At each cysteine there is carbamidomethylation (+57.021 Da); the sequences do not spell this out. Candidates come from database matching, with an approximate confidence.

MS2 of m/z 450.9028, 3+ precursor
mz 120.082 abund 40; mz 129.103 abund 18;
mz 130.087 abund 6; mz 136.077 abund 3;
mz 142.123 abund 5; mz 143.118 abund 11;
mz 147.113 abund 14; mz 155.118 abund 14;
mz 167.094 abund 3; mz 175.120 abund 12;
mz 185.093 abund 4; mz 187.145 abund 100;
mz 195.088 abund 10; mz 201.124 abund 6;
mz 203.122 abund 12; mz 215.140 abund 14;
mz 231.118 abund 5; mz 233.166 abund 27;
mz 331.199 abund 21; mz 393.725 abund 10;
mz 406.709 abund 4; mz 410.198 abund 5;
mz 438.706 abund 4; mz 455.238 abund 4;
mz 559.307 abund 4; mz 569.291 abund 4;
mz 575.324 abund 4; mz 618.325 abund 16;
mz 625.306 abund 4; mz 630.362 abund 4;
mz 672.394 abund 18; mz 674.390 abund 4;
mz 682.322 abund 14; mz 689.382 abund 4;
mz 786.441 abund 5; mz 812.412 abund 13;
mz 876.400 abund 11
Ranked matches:
#1 TIFIGHGPM[Oxidation]FSK: high
Mass error: +4.7 ppm; Explained intensity: 61%; Bonds covered: 6 of 11; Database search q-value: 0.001
Peak identities: 120.082 imm F | 129.103 y1-H2O | 130.087 y1-NH3 | 147.113 y1 | 167.094 int. GH-CO | 187.145 a2 | 195.088 int. GH | 215.140 b2 | 406.709 y8-CH4SO²⁺ | 410.198 y7²⁺ | 438.706 y8²⁺ | 455.238 int. FIGH | 618.325 y6-CH4SO | 625.306 y5 | 682.322 y6 | 812.412 y8-CH4SO | 876.400 y8

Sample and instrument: Sample from Arabidopsis thaliana. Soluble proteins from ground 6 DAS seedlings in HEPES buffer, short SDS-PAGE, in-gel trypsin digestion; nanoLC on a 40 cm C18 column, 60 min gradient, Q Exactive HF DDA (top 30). The sample: strain: Col-0; genotype: wild type; material: seedlings (cotyledons); treatment: lincomycin; time: 6 days after sowing; extract: soluble protein fraction. Protease: trypsin.